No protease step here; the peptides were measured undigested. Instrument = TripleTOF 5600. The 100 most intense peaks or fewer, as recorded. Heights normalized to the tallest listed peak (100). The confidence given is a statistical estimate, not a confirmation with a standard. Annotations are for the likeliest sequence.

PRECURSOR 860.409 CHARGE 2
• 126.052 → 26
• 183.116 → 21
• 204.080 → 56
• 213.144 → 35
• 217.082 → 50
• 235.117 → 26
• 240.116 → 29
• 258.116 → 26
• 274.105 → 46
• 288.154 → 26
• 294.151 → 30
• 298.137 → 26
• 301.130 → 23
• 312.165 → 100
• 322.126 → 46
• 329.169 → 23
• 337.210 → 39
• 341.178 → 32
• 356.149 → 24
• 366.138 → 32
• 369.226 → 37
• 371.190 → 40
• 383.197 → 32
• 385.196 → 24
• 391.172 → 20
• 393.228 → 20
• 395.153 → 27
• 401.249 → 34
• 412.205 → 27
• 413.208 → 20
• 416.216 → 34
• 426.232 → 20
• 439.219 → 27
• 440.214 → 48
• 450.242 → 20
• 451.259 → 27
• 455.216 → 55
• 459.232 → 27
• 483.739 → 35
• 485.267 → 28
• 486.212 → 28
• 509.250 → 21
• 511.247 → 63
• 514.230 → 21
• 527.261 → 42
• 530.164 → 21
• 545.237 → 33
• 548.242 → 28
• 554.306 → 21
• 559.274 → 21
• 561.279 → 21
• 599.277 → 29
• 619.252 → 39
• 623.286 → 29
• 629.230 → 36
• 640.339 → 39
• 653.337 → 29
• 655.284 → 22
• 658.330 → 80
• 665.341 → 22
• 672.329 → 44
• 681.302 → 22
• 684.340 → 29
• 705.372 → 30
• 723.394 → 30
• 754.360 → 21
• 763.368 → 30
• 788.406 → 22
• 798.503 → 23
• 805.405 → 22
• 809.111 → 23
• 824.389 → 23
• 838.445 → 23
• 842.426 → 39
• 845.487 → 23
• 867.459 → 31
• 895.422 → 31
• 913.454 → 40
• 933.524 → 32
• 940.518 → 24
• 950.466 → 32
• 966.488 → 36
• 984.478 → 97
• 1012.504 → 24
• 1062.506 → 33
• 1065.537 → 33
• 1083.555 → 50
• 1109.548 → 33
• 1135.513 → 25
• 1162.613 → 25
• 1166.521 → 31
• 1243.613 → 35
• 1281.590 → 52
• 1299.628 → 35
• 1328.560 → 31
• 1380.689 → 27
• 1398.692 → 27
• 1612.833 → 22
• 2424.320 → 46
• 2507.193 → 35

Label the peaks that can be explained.
* 322.126 = y3
* 1062.506 = y11
* 383.197 = b4
* 511.247 = b5
* 658.330 = b6
* 913.454 = b9
* 984.478 = b10
* 1083.555 = b11
* 1299.628 = b13
* 1398.692 = b14
* 619.252 = y6-H2O
* 895.422 = b9-H2O
* 966.488 = b10-H2O
* 1065.537 = b11-H2O
* 1281.590 = b13-H2O
* 1380.689 = b14-H2O
* 440.214 = internal PVDQ
* 684.340 = internal PVDQFP

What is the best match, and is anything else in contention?
- APVDQFPGTAVESVTDS	near certain, 99%

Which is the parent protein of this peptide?
Adaptin ear-binding coat-associated protein 2 (NECAP2, Q9NVZ3), residues 71 to 87.